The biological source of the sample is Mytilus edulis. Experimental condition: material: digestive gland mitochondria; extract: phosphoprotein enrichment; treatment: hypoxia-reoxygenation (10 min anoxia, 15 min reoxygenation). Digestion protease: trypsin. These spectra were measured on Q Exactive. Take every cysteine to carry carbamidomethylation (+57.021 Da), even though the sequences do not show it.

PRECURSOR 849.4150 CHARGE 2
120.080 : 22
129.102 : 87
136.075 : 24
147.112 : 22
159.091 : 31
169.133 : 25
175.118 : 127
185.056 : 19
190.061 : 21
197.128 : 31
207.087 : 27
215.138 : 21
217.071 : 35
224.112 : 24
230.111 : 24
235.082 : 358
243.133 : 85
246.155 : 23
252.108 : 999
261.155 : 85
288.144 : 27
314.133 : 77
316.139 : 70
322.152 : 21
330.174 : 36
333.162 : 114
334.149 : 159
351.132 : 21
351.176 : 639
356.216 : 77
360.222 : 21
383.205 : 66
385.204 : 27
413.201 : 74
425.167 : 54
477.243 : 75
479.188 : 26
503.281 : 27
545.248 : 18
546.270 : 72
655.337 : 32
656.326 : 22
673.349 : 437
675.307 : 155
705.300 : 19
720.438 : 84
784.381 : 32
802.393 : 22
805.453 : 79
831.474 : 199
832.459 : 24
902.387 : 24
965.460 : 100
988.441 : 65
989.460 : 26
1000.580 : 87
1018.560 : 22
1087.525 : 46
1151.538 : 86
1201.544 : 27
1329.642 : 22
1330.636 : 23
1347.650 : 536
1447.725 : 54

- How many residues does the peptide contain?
  It has 14 residues.

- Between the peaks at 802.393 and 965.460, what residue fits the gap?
  The distance between the peaks is 163.067, which fits the residue mass of tyrosine (Y), 163.063.

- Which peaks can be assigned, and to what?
  y1 +K (147.112), y2 +N (261.155), y3 +V (360.222), y6 +PTD (673.349), y7 +E (802.393), y8 +Y (965.460), y9 +W (1151.538), y11 +PV (1347.650), b2 +NH (252.108), b3 +V (351.176), y1-H2O (129.102), y6-H2O (655.337), y6-NH3 (656.326), y7-H2O (784.381), y11-H2O (1329.642), y11-NH3 (1330.636), b2-NH3 (235.082), b3-H2O (333.162), b3-NH3 (334.149), a2 (224.112), internal VP-CO (169.133), internal VP (197.128), internal PTD (314.133), internal PVW (383.205), internal PTDV (413.201), internal WYE (479.188), internal PVWY (546.270), internal PVWYE (675.307), immonium Y (136.075), immonium W (159.091)

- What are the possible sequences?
  NHVPVWYEPTDVNK - near certain, 99%

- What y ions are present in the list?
  y1, y2, y3, y6, y7, y8, y9 and y11.

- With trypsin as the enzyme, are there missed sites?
  Count: 0.

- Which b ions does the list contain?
  b2 and b3.